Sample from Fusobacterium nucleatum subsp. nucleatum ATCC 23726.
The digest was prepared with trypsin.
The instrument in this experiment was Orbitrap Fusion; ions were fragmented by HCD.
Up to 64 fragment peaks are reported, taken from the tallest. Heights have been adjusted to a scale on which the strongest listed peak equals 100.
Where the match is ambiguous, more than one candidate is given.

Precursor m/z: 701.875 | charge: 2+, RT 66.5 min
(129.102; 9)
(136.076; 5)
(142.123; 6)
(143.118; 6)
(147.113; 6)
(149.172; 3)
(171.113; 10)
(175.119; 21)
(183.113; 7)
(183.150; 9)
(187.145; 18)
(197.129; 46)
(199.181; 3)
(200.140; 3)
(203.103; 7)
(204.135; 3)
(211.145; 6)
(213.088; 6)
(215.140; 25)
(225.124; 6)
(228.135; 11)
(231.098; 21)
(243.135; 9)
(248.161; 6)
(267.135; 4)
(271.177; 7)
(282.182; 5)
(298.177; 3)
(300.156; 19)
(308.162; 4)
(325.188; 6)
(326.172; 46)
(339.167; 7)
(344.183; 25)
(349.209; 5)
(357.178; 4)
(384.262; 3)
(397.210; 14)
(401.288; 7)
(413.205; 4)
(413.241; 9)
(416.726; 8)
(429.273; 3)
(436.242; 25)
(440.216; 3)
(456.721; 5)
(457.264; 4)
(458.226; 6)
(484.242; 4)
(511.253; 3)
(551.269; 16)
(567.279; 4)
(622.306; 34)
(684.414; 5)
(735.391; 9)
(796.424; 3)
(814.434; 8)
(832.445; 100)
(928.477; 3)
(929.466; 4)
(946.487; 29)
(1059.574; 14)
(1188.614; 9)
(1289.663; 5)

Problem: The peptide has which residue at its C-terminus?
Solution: Lysine (K).

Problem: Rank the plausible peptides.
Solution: ITELNPIADSTTK [99%]

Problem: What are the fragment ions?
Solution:
y1-H2O	129.102
y1	147.113
int PI-CO	183.150
a2	187.145
b2-H2O	197.129
int LN-CO	200.140
int TT	203.103
int PI	211.145
int TE-H2O	213.088
b2	215.140
int EL-H2O	225.124
int LN	228.135
int TE	231.098
int EL	243.135
y2	248.161
int PIA	282.182
int IAD	300.156
int LNP	325.188
b3-H2O	326.172
int ELN-H2O	339.167
b3	344.183
y3	349.209
int ELN	357.178
int PIAD	397.210
y8^2	416.726
a4	429.273
y4	436.242
b4	457.264
int TELN	458.226
int PIADS	484.242
y5	551.269
y6	622.306
y7	735.391
y8-H2O	814.434
y8	832.445
y9-H2O	928.477
y9-NH3	929.466
y9	946.487
y10	1059.574
y11	1188.614
y12	1289.663

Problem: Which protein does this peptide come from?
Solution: Efflux transporter, RND family, MFP subunit (HMPREF0397_1743, D5REV8), residues 251 to 263.

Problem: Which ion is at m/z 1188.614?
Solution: You are looking at y11 at m/z 1188.614, which corresponds to the last 11 residues (ELNPIADSTTK), charge 1+.

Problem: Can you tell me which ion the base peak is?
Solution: The identity of the m/z 832.445 peak is y8: the last 8 residues (PIADSTTK), charge 1+.